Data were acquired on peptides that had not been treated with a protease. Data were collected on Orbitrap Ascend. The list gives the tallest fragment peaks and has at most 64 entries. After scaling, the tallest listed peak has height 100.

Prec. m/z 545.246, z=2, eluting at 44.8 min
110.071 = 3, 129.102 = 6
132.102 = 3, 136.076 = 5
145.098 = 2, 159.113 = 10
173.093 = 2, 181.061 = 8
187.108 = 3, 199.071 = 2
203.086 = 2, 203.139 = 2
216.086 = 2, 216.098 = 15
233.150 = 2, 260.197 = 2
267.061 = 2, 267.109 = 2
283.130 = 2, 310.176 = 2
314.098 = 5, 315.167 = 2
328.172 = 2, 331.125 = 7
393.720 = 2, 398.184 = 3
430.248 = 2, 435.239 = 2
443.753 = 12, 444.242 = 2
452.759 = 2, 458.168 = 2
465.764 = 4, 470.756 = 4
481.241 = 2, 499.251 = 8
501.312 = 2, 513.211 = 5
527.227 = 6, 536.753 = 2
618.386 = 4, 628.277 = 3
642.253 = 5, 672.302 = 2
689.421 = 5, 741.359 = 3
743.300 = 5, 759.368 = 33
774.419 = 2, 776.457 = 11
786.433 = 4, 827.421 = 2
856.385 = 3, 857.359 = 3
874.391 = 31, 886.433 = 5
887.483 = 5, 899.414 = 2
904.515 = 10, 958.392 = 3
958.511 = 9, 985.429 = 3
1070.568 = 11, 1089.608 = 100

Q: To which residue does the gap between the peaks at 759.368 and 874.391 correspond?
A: The separation is 115.023, consistent with aspartate (D) at residue mass 115.027.

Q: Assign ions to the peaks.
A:
y1 +L	132.102
y2 +T	233.150
y4 +HE	499.251
y6 +PY	759.368
y7 +D	874.391
b2 +SQ	216.098
b3 +D	331.125
b8	958.392
y4-H2O	481.241
y6-H2O	741.359
y7-H2O	856.385
y8-NH3	985.429
b2-NH3	199.071
b3-NH3	314.098
int PYH	398.184
int DPYH	513.211
int PYHE	527.227
int PYHET	628.277
immonium H	110.071
immonium Y	136.076

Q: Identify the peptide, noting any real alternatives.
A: SQDPYHETL (near certain)
Further peaks fit a co-eluting peptide: SVQSASSAIIK/2 at m/z 545.81, with b2 187.108, y2 260.197, b3 315.167, y6 618.386, y7 689.421, y8 776.457, y9 904.515